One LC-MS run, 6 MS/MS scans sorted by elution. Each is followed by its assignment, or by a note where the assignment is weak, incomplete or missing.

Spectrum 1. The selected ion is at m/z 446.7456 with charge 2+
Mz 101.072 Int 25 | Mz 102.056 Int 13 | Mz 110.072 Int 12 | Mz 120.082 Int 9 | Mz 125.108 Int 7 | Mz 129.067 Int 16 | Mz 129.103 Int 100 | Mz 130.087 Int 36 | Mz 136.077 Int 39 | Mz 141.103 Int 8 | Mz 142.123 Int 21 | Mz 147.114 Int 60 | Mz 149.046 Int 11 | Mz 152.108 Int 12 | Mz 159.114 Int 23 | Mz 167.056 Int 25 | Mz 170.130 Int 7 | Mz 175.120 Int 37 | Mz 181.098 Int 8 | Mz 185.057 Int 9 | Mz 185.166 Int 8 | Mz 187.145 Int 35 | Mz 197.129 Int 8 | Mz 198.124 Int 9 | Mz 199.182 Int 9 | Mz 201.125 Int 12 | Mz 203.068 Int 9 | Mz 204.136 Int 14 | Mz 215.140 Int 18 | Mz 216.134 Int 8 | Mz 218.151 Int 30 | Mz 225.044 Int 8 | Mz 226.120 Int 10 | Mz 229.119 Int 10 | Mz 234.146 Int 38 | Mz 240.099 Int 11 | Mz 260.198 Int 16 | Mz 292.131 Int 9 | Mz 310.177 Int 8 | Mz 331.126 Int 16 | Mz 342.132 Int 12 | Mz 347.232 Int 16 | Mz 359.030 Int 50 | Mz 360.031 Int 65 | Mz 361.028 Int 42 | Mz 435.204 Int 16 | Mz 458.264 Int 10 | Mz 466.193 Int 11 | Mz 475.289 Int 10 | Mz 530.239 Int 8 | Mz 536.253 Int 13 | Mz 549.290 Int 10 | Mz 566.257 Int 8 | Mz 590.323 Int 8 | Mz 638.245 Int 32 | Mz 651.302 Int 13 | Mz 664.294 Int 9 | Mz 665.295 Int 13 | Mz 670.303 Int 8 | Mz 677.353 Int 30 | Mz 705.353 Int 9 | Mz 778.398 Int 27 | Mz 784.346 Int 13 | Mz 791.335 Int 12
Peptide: LTSDQLSK via the M+1 peak 99%
Theoretical neutral mass: 890.4709 Da | Species: Candida albicans
Assigned peaks: 129.103 is y1-H2O | 147.114 is y1 | 234.146 is y2 | 130.087 is y1-NH3 | 187.145 is a2 | 677.353 is y6 | 778.398 is y7 | 101.072 is immonium Q | 215.140 is b2 | 331.126 is int SDQ | 347.232 is y3 | 475.289 is y4 | 458.264 is y4-NH3 | 197.129 is b2-H2O | 590.323 is y5 | 216.134 is y2-H2O

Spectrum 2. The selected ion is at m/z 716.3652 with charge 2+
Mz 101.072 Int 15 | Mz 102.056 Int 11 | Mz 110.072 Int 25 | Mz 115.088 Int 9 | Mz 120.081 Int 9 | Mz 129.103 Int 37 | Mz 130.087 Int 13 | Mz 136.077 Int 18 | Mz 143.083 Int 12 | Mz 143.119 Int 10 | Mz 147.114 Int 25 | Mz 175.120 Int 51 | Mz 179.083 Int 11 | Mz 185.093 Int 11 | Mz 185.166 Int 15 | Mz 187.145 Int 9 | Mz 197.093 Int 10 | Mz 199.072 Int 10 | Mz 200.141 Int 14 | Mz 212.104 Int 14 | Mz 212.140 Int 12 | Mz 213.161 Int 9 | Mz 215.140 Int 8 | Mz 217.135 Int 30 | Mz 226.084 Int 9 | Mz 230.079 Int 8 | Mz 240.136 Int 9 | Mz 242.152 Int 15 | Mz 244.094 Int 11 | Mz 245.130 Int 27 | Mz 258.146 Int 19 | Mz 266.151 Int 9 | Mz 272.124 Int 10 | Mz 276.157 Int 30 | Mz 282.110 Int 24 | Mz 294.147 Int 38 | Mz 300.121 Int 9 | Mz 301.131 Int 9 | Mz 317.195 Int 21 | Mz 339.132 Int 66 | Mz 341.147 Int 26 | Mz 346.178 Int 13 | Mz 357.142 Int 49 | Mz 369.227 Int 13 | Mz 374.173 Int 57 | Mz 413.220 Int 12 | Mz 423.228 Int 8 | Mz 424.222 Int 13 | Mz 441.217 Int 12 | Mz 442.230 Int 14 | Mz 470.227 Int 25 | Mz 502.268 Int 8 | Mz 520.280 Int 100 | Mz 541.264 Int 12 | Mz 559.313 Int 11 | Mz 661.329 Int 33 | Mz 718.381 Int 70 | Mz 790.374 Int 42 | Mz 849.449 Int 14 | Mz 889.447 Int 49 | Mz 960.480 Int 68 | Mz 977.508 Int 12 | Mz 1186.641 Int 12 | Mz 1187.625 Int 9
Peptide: QDPSISEVYVHR via the M+2 peak 30%; or something else 70%
Assigned peaks: 175.120 is y1 | 341.147 is b3 | 110.072 is immonium H | 136.077 is immonium Y | 101.072 is a1 | 541.264 is b5 | 244.094 is b2 | 102.056 is immonium E | 226.084 is b2-H2O

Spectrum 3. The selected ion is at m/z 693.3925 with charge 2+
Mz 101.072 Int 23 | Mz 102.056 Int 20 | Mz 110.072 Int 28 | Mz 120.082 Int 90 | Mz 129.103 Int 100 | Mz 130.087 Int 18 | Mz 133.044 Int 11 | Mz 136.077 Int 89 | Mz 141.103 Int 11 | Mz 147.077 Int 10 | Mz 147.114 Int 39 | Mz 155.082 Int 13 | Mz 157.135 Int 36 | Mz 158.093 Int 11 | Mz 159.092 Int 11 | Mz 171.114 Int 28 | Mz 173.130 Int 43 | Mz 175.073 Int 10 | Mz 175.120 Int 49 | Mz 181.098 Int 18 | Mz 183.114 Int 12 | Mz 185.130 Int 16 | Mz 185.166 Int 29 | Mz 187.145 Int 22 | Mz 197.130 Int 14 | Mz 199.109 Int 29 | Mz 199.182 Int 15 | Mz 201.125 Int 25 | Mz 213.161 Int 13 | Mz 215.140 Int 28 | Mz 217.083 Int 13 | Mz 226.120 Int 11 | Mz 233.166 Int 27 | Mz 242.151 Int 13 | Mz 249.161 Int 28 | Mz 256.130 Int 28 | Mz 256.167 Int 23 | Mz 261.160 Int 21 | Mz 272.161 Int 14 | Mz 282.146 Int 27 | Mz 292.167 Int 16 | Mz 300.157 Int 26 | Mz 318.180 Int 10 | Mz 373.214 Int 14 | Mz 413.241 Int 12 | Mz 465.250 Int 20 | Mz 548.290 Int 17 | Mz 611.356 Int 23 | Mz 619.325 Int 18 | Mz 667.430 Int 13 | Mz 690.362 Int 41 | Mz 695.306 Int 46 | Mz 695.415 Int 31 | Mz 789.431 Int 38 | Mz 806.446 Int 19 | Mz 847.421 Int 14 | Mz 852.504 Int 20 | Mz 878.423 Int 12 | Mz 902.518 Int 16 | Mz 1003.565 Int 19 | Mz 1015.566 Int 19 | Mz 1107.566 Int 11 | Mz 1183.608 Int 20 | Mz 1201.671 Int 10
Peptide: AIPTTLVAAPFER 99%
Theoretical neutral mass: 1384.7715 Da | Species: Candida albicans
Assigned peaks: 120.082 is immonium F | 175.120 is y1 | 690.362 is y6 | 789.431 is y7 | 157.135 is a2 | 282.146 is int PTT-H2O | 300.157 is int PTT | 102.056 is immonium E | 1003.565 is y9 | 619.325 is y5 | 548.290 is y4 | 902.518 is y8 | 185.130 is b2 | 242.151 is int VAA | 413.241 is int IPTT | 158.093 is y1-NH3 | 1201.671 is y11

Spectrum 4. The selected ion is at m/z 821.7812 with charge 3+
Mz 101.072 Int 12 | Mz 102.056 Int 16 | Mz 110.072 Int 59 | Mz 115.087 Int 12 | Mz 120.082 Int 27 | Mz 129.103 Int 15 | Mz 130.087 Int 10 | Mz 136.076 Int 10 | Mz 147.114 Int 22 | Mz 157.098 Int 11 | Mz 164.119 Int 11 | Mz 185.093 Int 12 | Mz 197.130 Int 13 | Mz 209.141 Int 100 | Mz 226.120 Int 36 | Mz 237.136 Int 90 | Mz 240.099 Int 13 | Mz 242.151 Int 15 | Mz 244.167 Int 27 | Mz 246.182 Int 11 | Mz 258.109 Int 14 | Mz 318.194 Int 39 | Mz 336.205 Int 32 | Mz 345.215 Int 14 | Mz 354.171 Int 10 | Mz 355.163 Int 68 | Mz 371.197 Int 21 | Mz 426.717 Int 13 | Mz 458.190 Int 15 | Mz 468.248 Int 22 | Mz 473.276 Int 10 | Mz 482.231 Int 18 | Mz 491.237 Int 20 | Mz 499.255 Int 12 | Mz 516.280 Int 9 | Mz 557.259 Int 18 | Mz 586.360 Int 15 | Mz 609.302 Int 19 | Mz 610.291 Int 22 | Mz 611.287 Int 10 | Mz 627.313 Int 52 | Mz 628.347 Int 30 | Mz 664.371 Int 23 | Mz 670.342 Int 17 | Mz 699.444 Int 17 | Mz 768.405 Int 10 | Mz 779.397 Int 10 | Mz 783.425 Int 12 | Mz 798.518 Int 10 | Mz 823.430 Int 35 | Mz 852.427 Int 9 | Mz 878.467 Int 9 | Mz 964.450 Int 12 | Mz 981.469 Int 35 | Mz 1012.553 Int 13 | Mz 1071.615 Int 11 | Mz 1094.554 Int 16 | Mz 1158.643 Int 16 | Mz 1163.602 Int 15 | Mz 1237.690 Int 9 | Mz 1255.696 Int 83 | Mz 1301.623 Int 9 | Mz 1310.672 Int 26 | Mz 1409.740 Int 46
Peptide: QLEQQPQEIIPSGSEVLLQTPK via the M+1 peak 99%
Theoretical neutral mass: 2461.3064 Da | Species: Candida albicans
Assigned peaks: 1255.696 is y12 | 355.163 is int PQE | 627.313 is b5 | 226.120 is int QP | 981.469 is b8 | 628.347 is y12^2 | 244.167 is y2 | 147.114 is y1 | 468.248 is int PQEI | 610.291 is b5-NH3 | 371.197 is b3 | 609.302 is b5-H2O | 557.259 is int PSGSEV | 482.231 is b4-NH3 | 699.444 is y6 | 1158.643 is y11 | 1094.554 is b9 | 102.056 is immonium E | 129.103 is y1-H2O | 458.190 is int PSGSE | 586.360 is y5 | 242.151 is b2 | 258.109 is int EQ | 345.215 is y3 | 240.099 is int EQ-H2O | 101.072 is a1 | 964.450 is b8-NH3 | 185.093 is int PS | 499.255 is b4 | 1071.615 is y10 | 157.098 is int PS-CO | 354.171 is b3-NH3 | 798.518 is y7 | 130.087 is y1-NH3 | 473.276 is y4 | 1237.690 is y12-H2O | 852.427 is b7

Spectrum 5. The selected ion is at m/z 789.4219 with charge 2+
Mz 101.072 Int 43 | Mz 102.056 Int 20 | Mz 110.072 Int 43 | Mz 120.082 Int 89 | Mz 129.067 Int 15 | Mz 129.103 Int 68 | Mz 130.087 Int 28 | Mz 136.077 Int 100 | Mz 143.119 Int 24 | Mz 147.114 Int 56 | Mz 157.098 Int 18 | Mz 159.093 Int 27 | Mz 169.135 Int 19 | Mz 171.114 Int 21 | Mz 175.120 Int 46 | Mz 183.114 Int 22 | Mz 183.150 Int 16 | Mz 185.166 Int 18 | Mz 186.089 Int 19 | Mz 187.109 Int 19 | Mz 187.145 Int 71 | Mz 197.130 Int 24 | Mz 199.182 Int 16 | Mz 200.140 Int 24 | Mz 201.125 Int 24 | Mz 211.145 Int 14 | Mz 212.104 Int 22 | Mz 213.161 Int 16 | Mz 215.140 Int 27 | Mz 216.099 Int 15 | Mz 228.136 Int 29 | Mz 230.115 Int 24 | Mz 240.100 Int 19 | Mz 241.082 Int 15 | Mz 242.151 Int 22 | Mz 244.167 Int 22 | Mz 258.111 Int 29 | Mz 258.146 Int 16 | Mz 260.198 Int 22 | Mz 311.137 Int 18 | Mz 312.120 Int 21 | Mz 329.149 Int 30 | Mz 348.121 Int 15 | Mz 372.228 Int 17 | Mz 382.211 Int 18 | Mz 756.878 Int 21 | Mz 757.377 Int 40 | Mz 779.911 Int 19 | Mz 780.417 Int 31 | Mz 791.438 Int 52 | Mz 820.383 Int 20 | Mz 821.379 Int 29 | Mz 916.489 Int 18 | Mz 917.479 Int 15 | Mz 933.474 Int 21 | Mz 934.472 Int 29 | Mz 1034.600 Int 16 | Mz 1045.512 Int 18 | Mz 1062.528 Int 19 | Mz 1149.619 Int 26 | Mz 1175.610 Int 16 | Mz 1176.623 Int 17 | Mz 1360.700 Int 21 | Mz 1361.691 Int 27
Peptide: QEAVDGTILNEFIK via the M+1 peak 85%; or something else 15%
Theoretical neutral mass: 1575.8144 Da | Species: Candida albicans
Assigned peaks: 120.082 is immonium F | 129.103 is y1-H2O | 147.114 is y1 | 101.072 is a1 | 780.417 is parent-NH3^2 | 329.149 is b3 | 258.111 is b2 | 130.087 is y1-NH3 | 1149.619 is y10 | 230.115 is a2 | 260.198 is y2 | 312.120 is b3-NH3 | 102.056 is immonium E | 240.100 is b2-H2O | 779.911 is parent-H2O^2 | 311.137 is b3-H2O | 1034.600 is y9 | 241.082 is b2-NH3

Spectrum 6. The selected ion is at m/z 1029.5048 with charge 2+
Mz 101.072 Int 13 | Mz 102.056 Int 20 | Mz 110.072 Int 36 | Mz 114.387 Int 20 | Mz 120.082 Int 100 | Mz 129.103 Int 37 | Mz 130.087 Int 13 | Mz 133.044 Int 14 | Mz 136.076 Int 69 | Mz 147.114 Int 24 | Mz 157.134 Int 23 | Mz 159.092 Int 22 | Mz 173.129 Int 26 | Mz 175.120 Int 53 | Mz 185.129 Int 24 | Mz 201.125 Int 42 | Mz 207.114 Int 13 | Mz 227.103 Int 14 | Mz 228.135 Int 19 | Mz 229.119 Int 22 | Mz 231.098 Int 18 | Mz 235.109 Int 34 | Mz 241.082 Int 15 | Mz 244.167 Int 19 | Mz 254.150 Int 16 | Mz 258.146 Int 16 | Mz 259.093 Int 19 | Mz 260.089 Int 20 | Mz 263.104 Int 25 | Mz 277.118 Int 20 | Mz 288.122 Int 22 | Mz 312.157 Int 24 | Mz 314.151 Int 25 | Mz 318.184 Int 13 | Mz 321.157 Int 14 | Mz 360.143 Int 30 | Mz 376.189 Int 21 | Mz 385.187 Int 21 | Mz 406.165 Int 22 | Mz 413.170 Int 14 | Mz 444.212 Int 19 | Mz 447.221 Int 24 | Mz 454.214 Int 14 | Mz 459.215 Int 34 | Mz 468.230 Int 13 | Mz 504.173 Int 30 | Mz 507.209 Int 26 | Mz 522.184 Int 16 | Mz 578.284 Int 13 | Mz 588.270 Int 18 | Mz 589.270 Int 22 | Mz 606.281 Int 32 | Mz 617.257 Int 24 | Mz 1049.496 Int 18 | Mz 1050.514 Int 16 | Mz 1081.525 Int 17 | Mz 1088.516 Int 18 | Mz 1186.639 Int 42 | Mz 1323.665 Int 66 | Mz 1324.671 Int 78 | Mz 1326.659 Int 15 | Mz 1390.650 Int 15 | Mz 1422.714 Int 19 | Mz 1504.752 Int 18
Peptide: DFDGSIVPEGEFNYLVQK via the M+1 peak 80%; or something else 20%
Assigned peaks: 120.082 is immonium F | 1324.671 is y11 M+1 | 136.076 is immonium Y | 1323.665 is y11 | 129.103 is y1-H2O | 235.109 is a2 | 504.173 is b5-H2O | 263.104 is b2 | 147.114 is y1 | 617.257 is b6-H2O | 260.089 is int DGS | 102.056 is immonium E | 1422.714 is y12 | 258.146 is y2-NH3 | 522.184 is b5 | 413.170 is int PEGE | 101.072 is immonium Q | 130.087 is y1-NH3

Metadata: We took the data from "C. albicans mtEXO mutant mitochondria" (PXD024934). Sample source (organism): Candida albicans. Conditions of this sample: material: isolated mitochondria; extract: FASP trypsin digest. Digestion: trypsin. Acquired on LTQ Orbitrap Elite with HCD.